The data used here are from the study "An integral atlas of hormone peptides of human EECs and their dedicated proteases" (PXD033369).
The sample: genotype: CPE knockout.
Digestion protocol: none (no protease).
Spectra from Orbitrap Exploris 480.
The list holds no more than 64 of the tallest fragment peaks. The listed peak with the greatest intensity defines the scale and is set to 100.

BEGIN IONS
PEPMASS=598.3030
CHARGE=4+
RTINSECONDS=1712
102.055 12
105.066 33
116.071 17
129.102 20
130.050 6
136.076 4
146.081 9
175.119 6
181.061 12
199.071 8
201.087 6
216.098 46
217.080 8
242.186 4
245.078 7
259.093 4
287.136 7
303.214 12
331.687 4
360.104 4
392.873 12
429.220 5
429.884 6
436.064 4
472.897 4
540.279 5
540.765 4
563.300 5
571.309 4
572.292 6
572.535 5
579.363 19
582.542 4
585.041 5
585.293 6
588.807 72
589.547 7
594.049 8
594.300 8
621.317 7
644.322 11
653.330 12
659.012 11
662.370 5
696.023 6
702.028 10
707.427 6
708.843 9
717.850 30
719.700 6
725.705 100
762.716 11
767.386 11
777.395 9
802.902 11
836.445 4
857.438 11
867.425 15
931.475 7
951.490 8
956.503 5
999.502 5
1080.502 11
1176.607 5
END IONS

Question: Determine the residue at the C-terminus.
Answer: It is arginine (R).

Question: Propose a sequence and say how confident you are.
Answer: {"SQAELKEAVEEPSSKDVMEKR": "firm, 99%"}

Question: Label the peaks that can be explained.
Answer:
175.119,y1
303.214,y2
563.300,y4
662.370,y5
331.687,y5++
777.395,y6
540.279,y9++
1176.607,y10
588.807,y10++
392.873,y10+++
653.330,y11++
717.850,y12++
767.386,y13++
802.902,y14++
867.425,y15++
931.475,y16++
621.317,y16+++
659.012,y17+++
702.028,y18+++
725.705,y19+++
216.098,b2
287.136,b3
857.438,b8
429.220,b8++
956.503,b9
644.322,y11-H2O++
708.843,y12-H2O++
199.071,b2-NH3
594.049,precursor-NH3++++
201.087,internal AE
242.186,internal LK
259.093,internal EE
102.055,imm E
594.300,precursor-NH3++++ iso1

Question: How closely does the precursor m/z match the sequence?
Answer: Expected m/z 598.3022; deviation +1.4 ppm.

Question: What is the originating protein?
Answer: Chromogranin-A (CHGA, P10645), residues 113 to 133.